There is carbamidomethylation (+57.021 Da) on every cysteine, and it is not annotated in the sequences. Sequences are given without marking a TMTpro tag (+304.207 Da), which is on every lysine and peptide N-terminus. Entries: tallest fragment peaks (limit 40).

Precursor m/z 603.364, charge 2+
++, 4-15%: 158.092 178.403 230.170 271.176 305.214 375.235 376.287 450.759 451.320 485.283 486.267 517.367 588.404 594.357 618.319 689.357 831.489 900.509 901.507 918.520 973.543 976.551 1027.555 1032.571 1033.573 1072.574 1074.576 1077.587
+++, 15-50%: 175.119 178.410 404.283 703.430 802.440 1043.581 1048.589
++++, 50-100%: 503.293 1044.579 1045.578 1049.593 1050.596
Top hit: VLEGQSLR (good)
Mods: only the fixed ones
Elemental formula: C46[13C]7H93N13[15N]2O16
Backbone bonds with an ion: 6 of 7
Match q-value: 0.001
Precursor neutral mass: 1204.713 Da
Assignments: y4 (503.293), b4 (703.430), y1 (175.119), b1 (404.283), y7 (802.440), b2 (517.367), b6 (918.520), a1 (376.287), b5 (831.489), y4-H2O (485.283), y1-NH3 (158.092), y6 (689.357), y2-NH3 (271.176), b6-H2O isotope (901.507), whole tag (305.214), b6-H2O (900.509), y4-NH3 (486.267), precursor-H2O^2 (594.357), y3 (375.235)

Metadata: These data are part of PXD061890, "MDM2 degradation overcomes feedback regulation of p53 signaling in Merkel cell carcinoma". Derived from Homo sapiens. Protease for the digest: trypsin. Acquisition details: instrument Orbitrap Fusion Lumos, fragmentation HCD.